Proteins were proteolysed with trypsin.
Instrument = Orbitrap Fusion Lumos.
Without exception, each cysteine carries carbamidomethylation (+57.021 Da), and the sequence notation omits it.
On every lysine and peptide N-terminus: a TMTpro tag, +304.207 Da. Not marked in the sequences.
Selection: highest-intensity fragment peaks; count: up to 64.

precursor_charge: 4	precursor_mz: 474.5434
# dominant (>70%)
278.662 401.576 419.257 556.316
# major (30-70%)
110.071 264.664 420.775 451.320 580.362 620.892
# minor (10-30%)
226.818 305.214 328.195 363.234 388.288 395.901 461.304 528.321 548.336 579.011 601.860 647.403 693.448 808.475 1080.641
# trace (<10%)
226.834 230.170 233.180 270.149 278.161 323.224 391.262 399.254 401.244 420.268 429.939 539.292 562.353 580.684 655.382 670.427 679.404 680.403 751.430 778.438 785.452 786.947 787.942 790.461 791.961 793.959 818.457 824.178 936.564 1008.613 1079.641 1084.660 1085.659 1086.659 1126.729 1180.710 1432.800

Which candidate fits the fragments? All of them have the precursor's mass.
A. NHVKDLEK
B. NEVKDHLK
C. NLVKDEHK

(A)
b and y ions matched to peaks: 14 for A, 2 for B and 2 for C.

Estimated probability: 0.99
Matched peaks: {"H immonium": 110.071, "b2-NH3++": 270.149, "b2++": 278.662, "whole tag": 305.214, "b3++": 328.195, "b4+++": 363.234, "a1": 391.262, "b5+++": 401.576, "b1": 419.257, "y1": 451.320, "a2": 528.321, "b2-NH3": 539.292, "internal KD": 548.336, "b2": 556.316, "y2-H2O": 562.353, "y2": 580.362, "b5++": 601.860, "y5++": 620.892, "internal VKD": 647.403, "b3": 655.382, "y6++": 670.427, "y3": 693.448, "y4-H2O": 790.461, "y4": 808.475}